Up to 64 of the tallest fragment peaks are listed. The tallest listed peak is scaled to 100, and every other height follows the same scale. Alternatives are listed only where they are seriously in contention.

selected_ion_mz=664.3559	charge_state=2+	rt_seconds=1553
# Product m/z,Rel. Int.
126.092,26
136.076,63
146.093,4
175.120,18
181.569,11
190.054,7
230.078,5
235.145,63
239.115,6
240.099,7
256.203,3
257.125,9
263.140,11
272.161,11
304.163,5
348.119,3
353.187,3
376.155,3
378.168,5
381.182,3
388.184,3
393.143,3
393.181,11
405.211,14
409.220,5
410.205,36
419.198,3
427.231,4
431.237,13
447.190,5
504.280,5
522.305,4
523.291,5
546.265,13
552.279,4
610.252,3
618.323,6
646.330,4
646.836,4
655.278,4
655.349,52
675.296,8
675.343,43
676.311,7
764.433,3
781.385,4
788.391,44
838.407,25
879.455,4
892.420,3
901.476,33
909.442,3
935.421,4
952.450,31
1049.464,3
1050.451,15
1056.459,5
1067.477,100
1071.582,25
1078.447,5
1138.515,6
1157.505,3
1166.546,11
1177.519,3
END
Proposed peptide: QQK(ac)LLEDQQR (firm)
Mods: acetylation on K3
Calculated monoisotopic mass: 1326.6892 Da
Error: +6.1 ppm
Explained intensity: 36%
Cleavages seen: 6 of 9
Residues whose order the peaks leave open: L5-E6
Peaks accounted for:
175.120 y1 +R
431.237 y3 +QQ
546.265 y4 +D
788.391 y6 +LE
901.476 y7 +L
1071.582 y8 +K(ac)
257.125 b2 +QQ
427.231 b3 +K(ac)
239.115 b2-H2O
240.099 b2-NH3
409.220 b3-H2O
410.205 b3-NH3
522.305 b4-H2O
523.291 b4-NH3
764.433 b6-H2O
879.455 b7-H2O
655.349 p-H2O++
126.092 imm(K(ac)-NH3)

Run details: The origin of the sample is Saccharomyces cerevisiae. Conditions of this sample: material: cells; medium: medium lacking leucine and uracil. The digesting enzyme was trypsin. The mass spectrometer used was Orbitrap Eclipse, with HCD as the fragmentation method.